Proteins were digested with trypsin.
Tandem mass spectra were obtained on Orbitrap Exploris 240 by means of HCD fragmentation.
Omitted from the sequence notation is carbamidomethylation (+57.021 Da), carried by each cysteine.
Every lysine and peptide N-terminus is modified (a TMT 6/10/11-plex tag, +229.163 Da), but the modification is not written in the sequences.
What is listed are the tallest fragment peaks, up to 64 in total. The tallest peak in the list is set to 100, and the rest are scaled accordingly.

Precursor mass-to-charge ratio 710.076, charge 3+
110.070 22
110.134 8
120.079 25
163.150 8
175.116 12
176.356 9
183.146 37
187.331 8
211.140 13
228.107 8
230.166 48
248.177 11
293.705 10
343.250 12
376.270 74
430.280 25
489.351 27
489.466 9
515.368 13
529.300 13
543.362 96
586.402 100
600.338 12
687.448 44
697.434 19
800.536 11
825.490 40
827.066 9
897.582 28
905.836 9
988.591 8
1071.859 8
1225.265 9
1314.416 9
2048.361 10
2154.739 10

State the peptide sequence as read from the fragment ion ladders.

The neutral mass of the precursor (m/z 710.076, 3+) is 2127.206 Da.

Beginning at water plus a proton (19.018), read the y ions from the C-terminus:
y1 376.270: +357.252 = K(+229.16)
y2 489.351: +113.081 = L/I
y3 586.402: +97.051 = P
y4 687.448: +101.046 = T
y5 800.536: +113.088 = L/I
y6 897.582: +97.046 = P
Intact peptide (MH+) less the final y ion: 1230.63 = a gap (residues unknown)

b series (read from the N-terminus; start 1.007, a proton):
b1 343.250: +342.243 = L/I with the terminal +229.16
b2 430.280: +87.030 = S
b3 543.362: +113.082 = L/I
b5 697.434: +154.072 = perhaps G + P (order unknown)
b6 825.490: +128.056 = Q

Given the precursor mass, the b ion at 825.490 and the y ion at 897.582 break bonds that are 406.15 apart: a gap (residues unknown)

Putting the steps together: LSL<gap 154.072>Q<gap 406.15>PLTPLK. This is not a full sequence. I and L are not distinguished.

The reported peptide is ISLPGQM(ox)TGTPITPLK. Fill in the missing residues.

PG weighs 154.074, for the gap of 154.072.
M(ox)TGT weighs 406.152, for the gap of 406.15.
Peptide mass: 2127.238 Da (calculated).

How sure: 99%
Fragment matches: y3 = 586.402, b3 = 543.362, y1 = 376.270, tag ion = 230.166, y4 = 687.448, b6 = 825.490, int LP-CO = 183.146, y6 = 897.582, y2 = 489.351, b2 = 430.280, b5 = 697.434, int LP = 211.140, a3 = 515.368, b1 = 343.250, y5 = 800.536, y3²⁺ = 293.705